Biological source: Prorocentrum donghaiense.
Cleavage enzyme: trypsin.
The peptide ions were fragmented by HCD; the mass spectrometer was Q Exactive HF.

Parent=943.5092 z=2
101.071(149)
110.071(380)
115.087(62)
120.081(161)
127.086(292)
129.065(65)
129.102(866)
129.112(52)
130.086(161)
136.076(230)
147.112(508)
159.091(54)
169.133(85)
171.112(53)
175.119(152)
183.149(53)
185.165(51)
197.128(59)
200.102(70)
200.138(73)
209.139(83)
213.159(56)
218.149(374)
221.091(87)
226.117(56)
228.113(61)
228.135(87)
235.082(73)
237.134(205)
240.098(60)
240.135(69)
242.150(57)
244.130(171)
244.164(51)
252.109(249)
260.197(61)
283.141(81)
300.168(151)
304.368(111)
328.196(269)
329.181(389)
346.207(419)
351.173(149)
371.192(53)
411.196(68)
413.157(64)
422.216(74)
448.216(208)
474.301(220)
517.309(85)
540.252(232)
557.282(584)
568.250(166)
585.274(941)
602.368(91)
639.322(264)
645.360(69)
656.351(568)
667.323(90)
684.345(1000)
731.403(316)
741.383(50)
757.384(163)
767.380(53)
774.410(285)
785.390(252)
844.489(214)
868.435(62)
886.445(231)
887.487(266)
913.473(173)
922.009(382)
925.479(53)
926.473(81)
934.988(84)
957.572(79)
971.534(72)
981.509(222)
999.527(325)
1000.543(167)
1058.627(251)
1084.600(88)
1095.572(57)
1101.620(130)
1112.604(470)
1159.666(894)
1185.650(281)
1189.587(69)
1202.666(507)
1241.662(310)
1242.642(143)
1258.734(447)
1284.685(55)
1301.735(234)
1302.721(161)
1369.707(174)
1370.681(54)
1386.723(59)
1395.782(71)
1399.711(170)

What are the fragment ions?
y1 +K = 147.112, y2 +A = 218.149, y3 +Q = 346.207, y4 +K[+43.0058] = 517.309, y5 +Q = 645.360, y6 +E = 774.410, y7 +I = 887.487, y9 +TL = 1101.620, y10 +T = 1202.666, y11 +V = 1301.735, b2 +YG = 221.091, b4 +LN = 448.216, b5 +H = 585.274, b6 +V = 684.345, b7 +T = 785.390, b8 +T = 886.445, b9 +L = 999.527, b10 +I = 1112.604, b11 +E = 1241.662, b12 +Q = 1369.707, y1-H2O = 129.102, y1-NH3 = 130.086, y2-H2O = 200.138, y3-H2O = 328.196, y3-NH3 = 329.181, y6-NH3 = 757.384, y9-NH3 = 1084.600, y10-NH3 = 1185.650, b5-NH3 = 568.250, b6-NH3 = 667.323, b7-H2O = 767.380, b8-H2O = 868.435, b9-H2O = 981.509, b10-NH3 = 1095.572, a5 = 557.282, a6 = 656.351, parent-NH3++ = 934.988, internal GL = 171.112, internal QA = 200.102, internal HV-CO = 209.139, internal LN = 228.135, internal HV = 237.134, internal NH = 252.109, internal QK[+43.0058] = 300.168, internal NHV = 351.173, internal IEQ = 371.192, internal GLNH = 422.216, immonium Q = 101.071, immonium H = 110.071, immonium Y = 136.076

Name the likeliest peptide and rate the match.
YGLNHVTTLIEQK[+43.0058]QAK (fairly high)

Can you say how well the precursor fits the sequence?
Theory gives m/z 943.5102; the error is then -1.0 ppm.